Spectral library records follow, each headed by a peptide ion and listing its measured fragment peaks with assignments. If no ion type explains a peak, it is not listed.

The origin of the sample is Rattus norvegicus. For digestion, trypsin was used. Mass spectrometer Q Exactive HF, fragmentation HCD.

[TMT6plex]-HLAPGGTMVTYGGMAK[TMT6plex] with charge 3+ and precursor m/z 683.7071
104.05(149) <immonium M>;110.07(677) <immonium H>;136.08(238) <immonium Y>
230.17(838) <intact tag>;376.28(1000) <y1>;423.25(345) <b7-H2O++>
432.25(359) <b7++>;447.31(397) <y2>;480.32(120) <b2>
488.77(101) <b8-H2O++>;497.77(128) <b8++>;551.35(518) <b3>
578.35(119) <y3>;588.82(159) <b10-H2O++>;635.38(244) <y4>
692.40(597) <y5>;855.46(227) <y6>;863.50(182) <b7>
956.51(209) <y7>;994.53(154) <b8>
ID confidence: firm